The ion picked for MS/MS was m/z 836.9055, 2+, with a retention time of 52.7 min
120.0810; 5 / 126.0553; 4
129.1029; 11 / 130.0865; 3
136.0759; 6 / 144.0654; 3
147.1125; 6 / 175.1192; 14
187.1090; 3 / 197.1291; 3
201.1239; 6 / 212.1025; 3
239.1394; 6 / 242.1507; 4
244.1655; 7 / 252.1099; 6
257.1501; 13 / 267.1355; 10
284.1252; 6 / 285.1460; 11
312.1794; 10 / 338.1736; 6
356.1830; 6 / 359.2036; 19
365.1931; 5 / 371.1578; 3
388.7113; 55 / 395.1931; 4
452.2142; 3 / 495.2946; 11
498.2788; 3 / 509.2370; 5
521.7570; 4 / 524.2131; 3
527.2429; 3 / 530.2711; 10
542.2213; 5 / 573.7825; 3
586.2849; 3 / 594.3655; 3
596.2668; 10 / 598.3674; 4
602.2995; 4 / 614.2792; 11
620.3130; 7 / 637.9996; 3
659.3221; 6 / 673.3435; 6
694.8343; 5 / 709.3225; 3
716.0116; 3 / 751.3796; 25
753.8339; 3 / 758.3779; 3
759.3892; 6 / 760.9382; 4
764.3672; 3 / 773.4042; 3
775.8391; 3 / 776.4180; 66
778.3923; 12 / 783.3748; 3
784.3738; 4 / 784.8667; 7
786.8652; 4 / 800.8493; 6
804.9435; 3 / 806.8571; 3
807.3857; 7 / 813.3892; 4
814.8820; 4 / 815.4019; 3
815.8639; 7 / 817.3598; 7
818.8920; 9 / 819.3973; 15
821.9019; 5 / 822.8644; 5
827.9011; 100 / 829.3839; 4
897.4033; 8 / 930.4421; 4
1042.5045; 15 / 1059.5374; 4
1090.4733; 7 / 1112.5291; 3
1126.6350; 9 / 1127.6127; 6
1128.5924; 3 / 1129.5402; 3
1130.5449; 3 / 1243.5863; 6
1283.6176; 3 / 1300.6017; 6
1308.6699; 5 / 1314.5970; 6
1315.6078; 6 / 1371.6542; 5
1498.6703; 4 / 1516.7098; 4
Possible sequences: {"(+42.01)-ELAGGGSPADGGFRPSR": 0.65}
Neutral mass: 1671.796 Da
Explained peaks:
175.12: y(1)+
359.20: y(3)+
776.42: y(7)+
1059.54: y(10)+
530.27: y(10)++
573.78: y(11)++
602.30: y(12)++
659.32: y(14)++
694.83: y(15)++
751.38: y(16)++
285.15: b(2)+
356.18: b(3)+
527.24: b(6)+
614.28: b(7)+
897.40: b(10)+
1314.60: b(14)+
1498.67: b(16)+
498.28: y(4)-NH3+
759.39: y(7)-NH3+
1042.50: y(10)-NH3+
521.76: y(10)-NH3++
1129.54: y(11)-NH3+
1243.59: y(13)-NH3+
1300.60: y(14)-NH3+
1371.65: y(15)-NH3+
267.14: b(2)-H2O+
338.17: b(3)-H2O+
395.19: b(4)-H2O+
452.21: b(5)-H2O+
509.24: b(6)-H2O+
596.27: b(7)-H2O+
764.37: b(9)-H2O+
144.07: a(1)+
257.15: a(2)+
586.28: a(7)+
827.90: p-H2O++
242.15: internal LAG
284.13: internal PAD
371.16: internal SPAD
120.08: imm(F)
1130.54: y(11)-NH3+ isotope
1315.61: b(14)+ isotope

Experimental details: Taxon: Mus musculus. Recorded for this sample: strain: C57BL/6; material: jejunum enterocytes. Enzyme used for proteolysis: trypsin. Fragmentation method: HCD.